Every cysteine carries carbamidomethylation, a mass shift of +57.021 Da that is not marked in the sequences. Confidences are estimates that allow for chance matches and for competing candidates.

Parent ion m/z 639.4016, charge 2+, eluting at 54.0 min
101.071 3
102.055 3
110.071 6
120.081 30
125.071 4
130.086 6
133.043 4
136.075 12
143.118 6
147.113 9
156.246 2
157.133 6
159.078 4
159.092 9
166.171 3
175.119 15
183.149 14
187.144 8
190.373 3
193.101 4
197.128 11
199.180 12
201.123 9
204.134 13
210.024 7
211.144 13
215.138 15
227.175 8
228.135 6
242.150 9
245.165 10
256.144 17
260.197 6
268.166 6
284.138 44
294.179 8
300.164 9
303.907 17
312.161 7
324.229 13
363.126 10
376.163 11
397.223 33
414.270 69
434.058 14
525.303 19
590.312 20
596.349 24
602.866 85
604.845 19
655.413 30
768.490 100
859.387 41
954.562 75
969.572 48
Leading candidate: LLPWLIQPIGK
Confidence in the match: 0.99
Precursor mass error: -1.6 ppm
Bonds covered: 7 of 10
From protein: Dynein axonemal assembly factor 5 HEAT-repeat domain-containing protein (PPAR00522_LOCUS20315, A0A7S0VM69)
Position in protein: 139-149
Neutral mass: 1276.789 Da
Order not shown by the fragments: I6-Q7, P8-I9
Fragment ions:
101.071 3 imm Q
102.055 3 unknown
110.071 6 unknown
120.081 30 unknown
125.071 4 unknown
130.086 6 y1-NH3
133.043 4 unknown
136.075 12 unknown
143.118 6 unknown
147.113 9 y1
156.246 2 unknown
157.133 6 unknown
159.078 4 unknown
159.092 9 imm W
166.171 3 unknown
175.119 15 unknown
183.149 14 unknown
187.144 8 unknown
190.373 3 unknown
193.101 4 unknown
197.128 11 unknown
199.180 12 a2
201.123 9 unknown
204.134 13 y2
210.024 7 unknown
211.144 13 unknown
215.138 15 unknown
227.175 8 b2
228.135 6 unknown
242.150 9 unknown
245.165 10 unknown
256.144 17 unknown
260.197 6 unknown
268.166 6 internal PIG
284.138 44 unknown
294.179 8 unknown
300.164 9 unknown
303.907 17 unknown
312.161 7 unknown
324.229 13 b3
363.126 10 unknown
376.163 11 unknown
397.223 33 internal LPW
414.270 69 y4
434.058 14 unknown
525.303 19 y5-NH3
590.312 20 unknown
596.349 24 unknown
602.866 85 unknown
604.845 19 unknown
655.413 30 y6
768.490 100 y7
859.387 41 unknown
954.562 75 unknown
969.572 48 unknown

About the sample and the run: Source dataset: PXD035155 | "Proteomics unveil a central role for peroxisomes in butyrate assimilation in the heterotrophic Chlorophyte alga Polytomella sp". Sample species: Polytomella sp. SAG 198.80. Experimental condition: strain: SAG 198.80; material: cells; medium: HAP medium with acetate (1 gC/L); time: exponential growth phase. The digestion used trypsin. Mass spectrometer: Q Exactive HF.